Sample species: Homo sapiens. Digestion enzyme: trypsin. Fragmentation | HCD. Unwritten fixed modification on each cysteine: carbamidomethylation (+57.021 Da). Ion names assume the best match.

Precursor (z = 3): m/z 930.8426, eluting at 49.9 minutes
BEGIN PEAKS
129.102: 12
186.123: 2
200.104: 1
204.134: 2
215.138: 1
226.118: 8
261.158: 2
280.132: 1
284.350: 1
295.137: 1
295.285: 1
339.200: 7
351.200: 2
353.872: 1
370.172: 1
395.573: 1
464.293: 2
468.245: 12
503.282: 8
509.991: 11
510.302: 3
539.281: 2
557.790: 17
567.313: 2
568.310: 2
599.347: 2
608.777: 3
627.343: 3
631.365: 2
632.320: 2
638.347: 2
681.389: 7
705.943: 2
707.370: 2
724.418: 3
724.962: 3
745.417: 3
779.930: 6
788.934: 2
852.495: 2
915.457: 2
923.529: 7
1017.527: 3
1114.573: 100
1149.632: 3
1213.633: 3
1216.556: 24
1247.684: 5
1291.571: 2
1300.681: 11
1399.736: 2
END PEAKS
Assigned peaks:
m/z 129.10: y1-H2O
m/z 186.12: y2-H2O
m/z 200.10: int. QA
m/z 204.13: y2
m/z 215.14: int. LT
m/z 226.12: b3-NH3
m/z 339.20: int. PQL
m/z 370.17: int. PSAN
m/z 468.25: int. PQLE
m/z 503.28: y5
m/z 510.30: b6
m/z 557.79: y11^2
m/z 567.31: int. PQLEV
m/z 631.37: b13^2
m/z 632.32: y6
m/z 745.42: y7
m/z 779.93: b16-H2O^2
m/z 788.93: b16^2
m/z 852.50: b9
m/z 923.53: b10
m/z 1017.53: y10
m/z 1114.57: y11
m/z 1213.63: y12
m/z 1300.68: y13
m/z 1399.74: y14
Putative peptide: GGKPGLTIQAPQLEVSVPSANIEGLEGK as its M+1 isotope
ID confidence: probable
Also possible: none in contention
Mods: none
Elemental formula: C122H205N33O41
Share of listed intensity explained: 71%
Bond coverage: 13 of 27
Protein match: Neuroblast differentiation-associated protein AHNAK (AHNAK, Q09666)
Species: Homo sapiens
Measured neutral mass: 2789.506 Da (M+1 peak)
Stretches of unproven order: G1-L6, T7-Q9, P11-L13, S19-N21, G24-E26, G27-K28